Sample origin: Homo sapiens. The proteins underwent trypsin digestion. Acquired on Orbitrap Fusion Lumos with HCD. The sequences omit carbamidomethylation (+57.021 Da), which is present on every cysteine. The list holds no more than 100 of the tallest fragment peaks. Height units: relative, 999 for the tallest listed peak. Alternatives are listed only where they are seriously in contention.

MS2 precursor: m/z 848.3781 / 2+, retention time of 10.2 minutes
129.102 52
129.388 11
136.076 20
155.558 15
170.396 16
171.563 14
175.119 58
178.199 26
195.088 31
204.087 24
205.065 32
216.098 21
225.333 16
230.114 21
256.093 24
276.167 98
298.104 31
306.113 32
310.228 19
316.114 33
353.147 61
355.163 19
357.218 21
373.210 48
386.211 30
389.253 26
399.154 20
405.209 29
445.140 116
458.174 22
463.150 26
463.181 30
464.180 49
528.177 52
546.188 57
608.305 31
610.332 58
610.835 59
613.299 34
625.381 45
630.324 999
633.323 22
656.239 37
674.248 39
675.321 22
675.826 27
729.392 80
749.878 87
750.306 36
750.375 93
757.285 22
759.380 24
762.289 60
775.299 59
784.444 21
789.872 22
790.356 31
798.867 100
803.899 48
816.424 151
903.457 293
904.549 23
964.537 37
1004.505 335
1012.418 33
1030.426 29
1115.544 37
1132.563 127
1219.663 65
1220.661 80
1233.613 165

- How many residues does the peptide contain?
  15 residues.

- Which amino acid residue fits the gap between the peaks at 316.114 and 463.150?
  The gap amounts to 147.036; the matching residue is methionine (M) with oxidation at residue mass 147.035.

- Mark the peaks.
  - y1, 175.119
- internal GM[+15.9949], 205.065
- internal TQ, 230.114
- y2, 276.167
- b3-H2O, 298.104
- internal GM[+15.9949]T, 306.113
- b3, 316.114
- internal PQE, 355.163
- b4-CH4SO, 399.154
- y3, 405.209
- b4-H2O, 445.140
- b4, 463.150
- b5-H2O, 546.188
- y11-H2O++, 608.305
- y5-NH3, 613.299
- y5, 630.324
- b6-H2O, 674.248
- y6, 729.392
- b7-H2O, 775.299
- y7, 816.424
- y8, 903.457
- y9, 1004.505
- y10-NH3, 1115.544
- y10, 1132.563
- y11, 1233.613

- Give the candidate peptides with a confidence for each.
  EEGM[+15.9949]TQTSSVPQETR
Confidence: 0.99

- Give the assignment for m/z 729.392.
  m/z 729.392, ion y6, the last 6 residues (VPQETR), charge 1+.

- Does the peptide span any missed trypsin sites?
  No, none.